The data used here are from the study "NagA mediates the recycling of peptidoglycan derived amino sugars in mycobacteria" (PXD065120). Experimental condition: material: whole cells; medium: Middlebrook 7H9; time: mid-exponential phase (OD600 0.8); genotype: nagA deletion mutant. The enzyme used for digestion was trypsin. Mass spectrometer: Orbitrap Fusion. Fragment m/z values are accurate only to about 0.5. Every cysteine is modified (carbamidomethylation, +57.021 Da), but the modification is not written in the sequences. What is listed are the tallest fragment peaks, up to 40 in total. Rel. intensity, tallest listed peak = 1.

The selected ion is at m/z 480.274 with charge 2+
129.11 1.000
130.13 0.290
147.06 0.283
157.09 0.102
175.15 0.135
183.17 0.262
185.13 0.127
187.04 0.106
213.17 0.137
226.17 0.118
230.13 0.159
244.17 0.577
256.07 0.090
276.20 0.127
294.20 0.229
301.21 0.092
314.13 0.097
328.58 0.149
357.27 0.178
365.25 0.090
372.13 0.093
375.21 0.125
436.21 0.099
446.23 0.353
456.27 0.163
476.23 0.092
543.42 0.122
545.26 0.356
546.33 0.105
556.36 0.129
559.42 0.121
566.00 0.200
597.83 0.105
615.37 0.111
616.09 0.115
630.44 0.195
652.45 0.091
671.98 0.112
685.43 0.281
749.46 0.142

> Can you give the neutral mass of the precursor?
958.533 Da, i.e. (m/z − 1.00728) × 2.

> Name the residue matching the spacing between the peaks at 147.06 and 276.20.
With a residue mass of 129.04, glutamate (E) matches the gap of 129.14.

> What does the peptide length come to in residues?
The peptide is 9 residues long.

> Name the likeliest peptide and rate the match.
ETVAALVEK, almost certain

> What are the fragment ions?
y1 = 147.06, y2 = 276.20, y3 = 375.21, y5 = 559.42, y6 = 630.44, y7^2 = 365.25, y1-H2O = 129.11, y3-H2O = 357.27, b2-H2O = 213.17

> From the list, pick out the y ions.
y1, y2, y3, y5, y6 and y7.

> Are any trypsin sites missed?
No.

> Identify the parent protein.
Acyl-CoA dehydrogenase IpdE2 (ipdE2, A0R502), residues 10 to 18; the same sequence is also encoded elsewhere (other genes: 1).